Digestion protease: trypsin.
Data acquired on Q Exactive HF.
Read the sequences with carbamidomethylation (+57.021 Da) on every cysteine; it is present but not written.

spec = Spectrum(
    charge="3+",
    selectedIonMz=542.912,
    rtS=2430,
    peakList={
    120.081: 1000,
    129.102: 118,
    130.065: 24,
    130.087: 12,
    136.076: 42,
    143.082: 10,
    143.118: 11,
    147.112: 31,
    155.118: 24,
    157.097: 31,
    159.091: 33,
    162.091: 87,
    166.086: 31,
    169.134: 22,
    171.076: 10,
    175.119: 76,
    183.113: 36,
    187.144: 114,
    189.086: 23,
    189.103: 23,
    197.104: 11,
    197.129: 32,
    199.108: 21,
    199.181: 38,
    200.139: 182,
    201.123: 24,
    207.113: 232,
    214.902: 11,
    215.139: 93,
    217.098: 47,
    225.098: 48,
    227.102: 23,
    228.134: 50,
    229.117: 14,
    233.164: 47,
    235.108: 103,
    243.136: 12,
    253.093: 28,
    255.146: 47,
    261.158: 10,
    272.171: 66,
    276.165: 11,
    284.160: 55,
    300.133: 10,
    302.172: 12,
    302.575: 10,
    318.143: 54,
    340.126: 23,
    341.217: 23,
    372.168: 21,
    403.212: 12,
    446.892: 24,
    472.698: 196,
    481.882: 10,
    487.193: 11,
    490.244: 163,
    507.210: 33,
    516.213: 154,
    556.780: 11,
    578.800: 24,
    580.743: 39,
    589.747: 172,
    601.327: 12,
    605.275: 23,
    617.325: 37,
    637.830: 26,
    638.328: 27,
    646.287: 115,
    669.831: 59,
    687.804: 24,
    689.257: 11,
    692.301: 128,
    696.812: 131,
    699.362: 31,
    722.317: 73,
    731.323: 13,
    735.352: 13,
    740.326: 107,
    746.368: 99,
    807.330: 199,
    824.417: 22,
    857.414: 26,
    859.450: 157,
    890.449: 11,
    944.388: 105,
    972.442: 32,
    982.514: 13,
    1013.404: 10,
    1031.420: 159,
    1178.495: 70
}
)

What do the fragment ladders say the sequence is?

Converting the precursor at m/z 542.912 (3+) to neutral mass gives 1625.714 Da.

The y series is read from the C-terminus and starts from water plus a proton (19.018):
y1 175.119: +156.101 = R
y2 272.171: +97.052 = P
y3 403.212: +131.041 = M
y4 490.244: +87.032 = S
y5 605.275: +115.031 = D
y6 692.301: +87.026 = S
y7 807.330: +115.029 = D
y8 944.388: +137.058 = H
y9 1031.420: +87.032 = S
y10 1178.495: +147.075 = F
Beyond the last y ion, up to the whole peptide (MH+): 448.23 = residues left unassigned

Reading, N- to C-terminus: {448.23}FSHDSDSMPR (unresolved stretches are given as masses).

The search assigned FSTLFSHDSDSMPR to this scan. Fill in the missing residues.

Gap 448.23 -> FSTL (448.232)
Its calculated mass is 1625.714 Da, and the precursor gives 1625.714.

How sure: almost certain, 99%
Ion assignments:
- 120.08: imm. F
- 171.08: int(ST-H2O)
- 175.12: y1
- 187.14: int(TL-CO)
- 189.09: int(ST)
- 197.10: int(SH-CO)
- 197.13: int(TL-H2O)
- 207.11: a2
- 215.14: int(TL)
- 217.10: b2-H2O
- 225.10: int(SH)
- 233.16: int(LF-CO)
- 235.11: b2
- 253.09: int(HD)
- 255.15: y2-NH3
- 261.16: int(LF)
- 272.17: y2
- 284.16: int(STL-H2O)
- 302.17: int(STL)
- 318.14: b3-H2O
- 340.13: int(SHD)
- 372.17: int(FSH)
- 403.21: y3
- 472.70: y8 2+
- 487.19: int(FSHD)
- 490.24: y4
- 507.21: y9-H2O 2+
- 516.21: y9 2+
- 580.74: y10-H2O 2+
- 589.75: y10 2+
- 605.28: y5
- 646.29: y11 2+
- 687.80: y12-H2O 2+
- 692.30: y6
- 696.81: y12 2+
- 731.32: y13-H2O 2+
- 740.33: y13 2+
- 807.33: y7
- 944.39: y8
- 1013.40: y9-H2O
- 1031.42: y9
- 1178.50: y10